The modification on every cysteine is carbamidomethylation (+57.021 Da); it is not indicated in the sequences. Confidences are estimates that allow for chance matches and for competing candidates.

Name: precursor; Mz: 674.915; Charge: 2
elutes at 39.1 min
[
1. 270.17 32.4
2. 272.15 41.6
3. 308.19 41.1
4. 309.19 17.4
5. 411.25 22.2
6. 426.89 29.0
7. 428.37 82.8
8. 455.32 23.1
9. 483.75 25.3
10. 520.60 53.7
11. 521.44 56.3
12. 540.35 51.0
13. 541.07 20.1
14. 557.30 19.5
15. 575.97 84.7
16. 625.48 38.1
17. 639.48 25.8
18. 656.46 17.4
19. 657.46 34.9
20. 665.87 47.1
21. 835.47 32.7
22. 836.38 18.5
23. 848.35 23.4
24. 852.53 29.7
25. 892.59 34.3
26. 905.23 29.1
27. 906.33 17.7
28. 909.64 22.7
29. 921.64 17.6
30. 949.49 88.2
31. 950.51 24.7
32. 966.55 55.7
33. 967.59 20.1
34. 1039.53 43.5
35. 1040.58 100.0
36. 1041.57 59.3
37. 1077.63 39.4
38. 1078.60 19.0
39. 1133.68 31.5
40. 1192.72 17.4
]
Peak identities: 272.15 y2; 428.37 y3; 557.30 y4; 656.46 y5; 852.53 y7; 426.89 y7^2; 909.64 y8; 455.32 y8^2; 966.55 y9; 483.75 y9^2; 540.35 y10^2; 575.97 y11^2; 625.48 y12^2; 270.17 b3; 921.64 b10; 1077.63 b11; 411.25 y3-17; 665.87 prec-18^2; 967.59 y9+i; 1078.60 b11+i
First choice: VVALGGPVVERPR (very strong)
Modifications: none
Calculated monoisotopic mass: 1347.7987 Da
Explained intensity: 48%
Measured neutral mass: 1347.815 Da
Order not shown by the fragments: P7-V8, P12-R13

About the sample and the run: Recorded for this sample: organism: Azotobacter chroococcum; strain: NCIMB 8003; material: cells. Proteins were digested with trypsin. The instrument was Orbitrap Fusion, and the fragmentation method was CID. Expect fragment mass errors of up to 0.5 m/z.